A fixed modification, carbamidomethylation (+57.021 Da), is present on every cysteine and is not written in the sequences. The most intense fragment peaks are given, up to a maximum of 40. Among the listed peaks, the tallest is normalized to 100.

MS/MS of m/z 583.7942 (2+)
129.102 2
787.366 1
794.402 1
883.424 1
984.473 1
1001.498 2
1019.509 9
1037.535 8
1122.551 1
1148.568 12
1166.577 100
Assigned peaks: y6+ 794.402; y8+ 1037.535; b6+ 787.366; b8+ 1001.498; y8-H2O+ 1019.509; b7-NH3+ 883.424; b8-NH3+ 984.473; prec+ 1166.577
Potential peptides:
#1 ESREERLTF (99%)
Modified residues: none
Formula: C49H79N15O18
Theoretical neutral mass: 1165.5728 Da
Mass error: +0.9 ppm
Share of listed intensity explained: 89%
Protein: Tudor and KH domain-containing protein (TDRKH, Q9Y2W6)
Measured neutral mass: 1165.574 Da

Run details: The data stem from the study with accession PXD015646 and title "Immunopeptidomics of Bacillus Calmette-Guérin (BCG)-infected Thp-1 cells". Conditions of this sample: organism: Homo sapiens infected with Mycobacterium bovis BCG; strain: THP-1; material: macrophage-like cells (PMA-differentiated); treatment: infection with BCG-GFP; extract: HLA class I-bound peptides (W6/32 immunoprecipitation); fraction: pooled odd HPLC fractions. The peptides were measured without protease digestion. Instrument = Orbitrap Fusion Lumos.